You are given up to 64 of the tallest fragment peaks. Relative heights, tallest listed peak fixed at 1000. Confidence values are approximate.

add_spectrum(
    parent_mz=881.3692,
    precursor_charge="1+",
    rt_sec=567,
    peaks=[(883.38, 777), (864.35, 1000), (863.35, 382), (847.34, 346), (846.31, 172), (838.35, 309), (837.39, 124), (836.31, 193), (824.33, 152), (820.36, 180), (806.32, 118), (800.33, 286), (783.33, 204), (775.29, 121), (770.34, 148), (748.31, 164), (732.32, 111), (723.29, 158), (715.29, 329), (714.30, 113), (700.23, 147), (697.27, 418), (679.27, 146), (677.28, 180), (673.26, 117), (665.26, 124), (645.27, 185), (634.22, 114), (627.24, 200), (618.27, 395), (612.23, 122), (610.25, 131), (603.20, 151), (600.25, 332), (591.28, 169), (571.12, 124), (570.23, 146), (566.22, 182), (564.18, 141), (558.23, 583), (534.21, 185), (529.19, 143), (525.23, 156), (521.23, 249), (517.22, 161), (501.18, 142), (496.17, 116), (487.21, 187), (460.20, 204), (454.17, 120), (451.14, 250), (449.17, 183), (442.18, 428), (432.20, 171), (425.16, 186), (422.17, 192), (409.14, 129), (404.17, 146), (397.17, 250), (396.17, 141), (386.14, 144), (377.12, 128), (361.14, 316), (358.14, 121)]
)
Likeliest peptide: GESSVGTNM, 99%
Formula: C33H56N10O16S
Error: +2.6 ppm
Intensity explained: 36%
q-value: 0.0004
Protein's organism: Homo sapiens
Fragment ions: 361.14 b_4, 404.17 y_4-H2O, 422.17 y_4, 432.20 a_5, 442.18 b_5-H2O, 460.20 b_5, 517.22 b_6, 521.23 y_5, 600.25 b_7-H2O, 618.27 b_7, 677.28 y_7-H2O, 714.30 b_8-H2O, 715.29 b_8-NH3, 732.32 b_8, 806.32 y_8-H2O, 824.33 y_8, 863.35 parent-H2O, 864.35 parent-NH3

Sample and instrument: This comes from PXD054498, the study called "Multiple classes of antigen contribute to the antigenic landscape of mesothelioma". Origin (species): Homo sapiens. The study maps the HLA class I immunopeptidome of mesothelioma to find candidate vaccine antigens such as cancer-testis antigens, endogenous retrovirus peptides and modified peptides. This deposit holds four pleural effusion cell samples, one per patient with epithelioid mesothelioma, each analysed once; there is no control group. Experimental condition: material: pleural effusion cells; clinical group: epithelioid malignant pleural mesothelioma; extract: HLA class I peptides (W6/32 immunoprecipitation). Take into account that no protease digestion was applied to these peptides. The experiment used Bruker Daltonics timsTOF series as its mass spectrometer.